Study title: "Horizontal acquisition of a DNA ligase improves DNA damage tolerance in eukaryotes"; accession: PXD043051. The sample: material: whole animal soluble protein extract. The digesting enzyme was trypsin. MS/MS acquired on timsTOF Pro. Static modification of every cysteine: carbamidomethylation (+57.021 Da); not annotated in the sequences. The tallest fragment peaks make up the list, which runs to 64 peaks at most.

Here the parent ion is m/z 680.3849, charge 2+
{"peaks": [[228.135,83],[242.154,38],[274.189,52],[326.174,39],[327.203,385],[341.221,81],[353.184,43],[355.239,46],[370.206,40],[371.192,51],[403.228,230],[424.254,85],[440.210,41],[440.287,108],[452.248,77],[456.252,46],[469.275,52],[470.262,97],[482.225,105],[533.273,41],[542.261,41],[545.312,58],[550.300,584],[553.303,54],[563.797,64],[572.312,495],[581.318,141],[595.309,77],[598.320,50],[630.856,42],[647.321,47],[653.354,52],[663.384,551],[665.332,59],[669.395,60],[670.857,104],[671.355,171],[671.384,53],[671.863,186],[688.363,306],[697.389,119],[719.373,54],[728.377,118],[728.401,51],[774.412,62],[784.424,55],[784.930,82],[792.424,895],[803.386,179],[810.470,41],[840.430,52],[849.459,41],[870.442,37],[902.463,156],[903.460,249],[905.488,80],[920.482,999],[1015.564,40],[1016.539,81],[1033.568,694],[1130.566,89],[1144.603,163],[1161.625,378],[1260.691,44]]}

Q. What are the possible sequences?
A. VVQLQELFEVR
Certainty: 99%
Runners-up: none in contention

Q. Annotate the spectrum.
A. 920.482 y7+ | 792.424 y6+ | 1033.568 y8+ | 550.300 y4+ | 663.384 y5+ | 572.312 y9-H2O++ | 327.203 b3+ | 1161.625 y9+ | 903.460 y7-NH3+ | 403.228 y3+ | 1144.603 y9-NH3+ | 902.463 y7-H2O+ | 581.318 y9++ | 697.389 b6+ | 440.287 b4+ | 228.135 internal VQ | 341.221 internal VQL | 1016.539 y8-NH3+ | 774.412 y6-H2O+ | 669.395 a6+ | 671.384 p-H2O++ | 469.275 internal VQLQ | 274.189 y2+ | 371.192 internal LQE | 1260.691 y10+ | 353.184 internal LQE-H2O | 630.856 y10++ | 533.273 y4-NH3+ | 810.470 b7+ | 370.206 internal QLQ | 1015.564 y8-H2O+

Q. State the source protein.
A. Dynein beta chain, ciliary (EDS130_LOCUS5098, A0A813T3S5, Adineta ricciae), residues 2152 to 2162; number of other genes with the same peptide: 8.

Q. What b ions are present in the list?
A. b3, b4, b6 and b7.

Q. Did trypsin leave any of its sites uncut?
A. No site was missed.

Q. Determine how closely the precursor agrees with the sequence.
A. With a calculated m/z of 680.3852, the error comes to -0.4 ppm.